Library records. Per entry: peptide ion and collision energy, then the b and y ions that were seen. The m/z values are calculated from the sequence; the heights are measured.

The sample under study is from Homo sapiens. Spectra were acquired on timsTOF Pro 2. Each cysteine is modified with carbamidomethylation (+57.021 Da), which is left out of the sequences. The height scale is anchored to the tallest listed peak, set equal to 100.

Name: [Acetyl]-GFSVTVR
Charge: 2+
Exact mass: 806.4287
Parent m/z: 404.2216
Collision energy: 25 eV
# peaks
247.108 38 (b2)
375.235 28 (y3)
433.208 100 (b4)
561.336 26 (y5)
708.404 13 (y6)

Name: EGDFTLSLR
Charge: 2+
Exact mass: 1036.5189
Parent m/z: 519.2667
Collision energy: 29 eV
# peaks
288.203 8 (y2)
302.098 12 (b3)
375.235 41 (y3)
488.319 91 (y4)
550.214 15 (b5)
589.367 100 (y5)
736.435 38 (y6)
851.462 21 (y7)
908.484 18 (y8)

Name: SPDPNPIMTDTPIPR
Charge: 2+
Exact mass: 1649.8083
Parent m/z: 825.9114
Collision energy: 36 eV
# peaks
272.172 88 (y2)
300.119 85 (b3)
482.309 100 (y4)
511.215 78 (b5)
583.356 63 (y5)
608.267 88 (b6)
698.383 96 (y6)
721.352 34 (b7)
799.431 61 (y7)
852.392 97 (b8)
930.471 100 (y8)
953.440 16 (b9)
1068.467 55 (b10)
1140.608 16 (y10)
1254.651 16 (y11)
1351.704 52 (y12)

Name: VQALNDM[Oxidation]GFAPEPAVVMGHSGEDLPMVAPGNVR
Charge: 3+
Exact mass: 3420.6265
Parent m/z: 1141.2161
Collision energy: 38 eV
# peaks
613.342 83 (y6)
641.325 73 (b6)
712.410 40 (y7)
788.361 62 (b7)
992.451 23 (b9)
1063.488 39 (b10)
1241.573 100 (b24²⁺)
1440.672 58 (b28²⁺)

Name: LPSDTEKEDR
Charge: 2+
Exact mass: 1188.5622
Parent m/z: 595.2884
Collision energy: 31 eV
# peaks
290.146 50 (y2)
413.203 54 (b4)
514.251 68 (b5)
547.283 67 (y4)
676.326 15 (y5)
777.374 74 (y6)
892.401 33 (y7)
979.433 51 (y8)
1015.458 68 (b9)
1076.485 100 (y9)